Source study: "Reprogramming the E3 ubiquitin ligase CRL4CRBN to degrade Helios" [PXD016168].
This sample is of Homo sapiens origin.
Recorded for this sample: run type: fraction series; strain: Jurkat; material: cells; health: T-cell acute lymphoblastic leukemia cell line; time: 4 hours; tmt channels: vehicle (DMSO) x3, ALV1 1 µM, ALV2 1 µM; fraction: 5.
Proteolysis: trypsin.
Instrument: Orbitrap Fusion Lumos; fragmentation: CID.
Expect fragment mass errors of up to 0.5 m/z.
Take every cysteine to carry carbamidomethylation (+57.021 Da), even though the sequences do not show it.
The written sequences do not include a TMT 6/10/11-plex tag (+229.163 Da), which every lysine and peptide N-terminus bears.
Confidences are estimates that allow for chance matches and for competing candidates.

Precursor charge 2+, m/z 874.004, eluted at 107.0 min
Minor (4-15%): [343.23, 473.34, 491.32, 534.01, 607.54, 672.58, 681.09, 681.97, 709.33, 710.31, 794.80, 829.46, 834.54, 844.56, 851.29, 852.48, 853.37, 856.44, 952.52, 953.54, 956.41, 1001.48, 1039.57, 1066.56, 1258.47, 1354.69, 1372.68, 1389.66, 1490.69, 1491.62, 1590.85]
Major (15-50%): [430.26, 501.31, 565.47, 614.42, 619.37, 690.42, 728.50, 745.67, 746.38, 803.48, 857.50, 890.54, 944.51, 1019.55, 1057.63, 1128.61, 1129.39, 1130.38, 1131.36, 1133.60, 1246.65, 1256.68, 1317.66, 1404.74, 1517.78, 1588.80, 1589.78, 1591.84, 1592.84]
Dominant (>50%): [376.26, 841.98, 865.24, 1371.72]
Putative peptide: LSALNESLAQDK (confident)
Share of listed intensity explained: 58%
Order not fixed by the main ion series: none
Matched peaks: 376.26 y1 | 491.32 y2 | 619.37 y3 | 690.42 y4 | 803.48 y5 | 890.54 y6 | 1019.55 y7 | 1133.60 y8 | 1246.65 y9 | 1317.66 y10 | 1404.74 y11 | 343.23 b1 | 430.26 b2 | 501.31 b3 | 614.42 b4 | 728.50 b5 | 857.50 b6 | 944.51 b7 | 1057.63 b8 | 1128.61 b9 | 1256.68 b10 | 1371.72 b11 | 1001.48 y7-H2O | 1039.57 b8-H2O | 1354.69 b11-NH3 | 829.46 a6 | 473.34 a3 or y2-H2O | 865.24 p-H2O^2 | 1372.68 b11 isotope